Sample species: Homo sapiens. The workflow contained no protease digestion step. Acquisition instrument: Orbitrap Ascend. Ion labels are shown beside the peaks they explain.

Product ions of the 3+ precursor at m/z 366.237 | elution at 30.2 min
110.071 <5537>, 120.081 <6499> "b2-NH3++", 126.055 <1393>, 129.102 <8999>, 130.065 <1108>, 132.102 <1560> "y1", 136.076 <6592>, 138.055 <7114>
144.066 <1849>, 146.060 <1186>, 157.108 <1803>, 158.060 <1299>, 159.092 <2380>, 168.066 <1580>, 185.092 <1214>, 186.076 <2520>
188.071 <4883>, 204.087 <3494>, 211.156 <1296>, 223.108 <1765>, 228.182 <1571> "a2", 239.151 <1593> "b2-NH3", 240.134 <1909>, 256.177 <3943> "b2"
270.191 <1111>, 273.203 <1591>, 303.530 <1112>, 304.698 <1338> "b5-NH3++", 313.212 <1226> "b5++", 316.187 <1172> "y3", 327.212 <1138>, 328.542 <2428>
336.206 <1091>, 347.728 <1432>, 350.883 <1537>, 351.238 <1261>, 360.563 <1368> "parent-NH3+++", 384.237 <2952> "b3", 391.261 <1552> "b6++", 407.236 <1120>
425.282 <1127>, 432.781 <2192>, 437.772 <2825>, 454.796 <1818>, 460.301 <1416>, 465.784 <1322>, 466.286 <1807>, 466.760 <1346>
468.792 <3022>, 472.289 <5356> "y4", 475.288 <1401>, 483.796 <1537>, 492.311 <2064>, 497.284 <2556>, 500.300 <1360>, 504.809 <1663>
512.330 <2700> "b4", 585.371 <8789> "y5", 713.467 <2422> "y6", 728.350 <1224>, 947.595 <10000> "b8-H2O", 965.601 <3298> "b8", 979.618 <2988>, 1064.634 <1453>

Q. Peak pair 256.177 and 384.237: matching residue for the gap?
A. A residue mass of 128.059, that of glutamine (Q), matches the observed gap of 128.060.

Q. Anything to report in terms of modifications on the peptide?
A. Negative.

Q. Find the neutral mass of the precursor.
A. The m/z less the proton mass (1.00728), all multiplied by 3, is 1095.689 Da.

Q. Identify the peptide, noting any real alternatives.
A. {"RVQKIRPSI": "very strong, 99%"}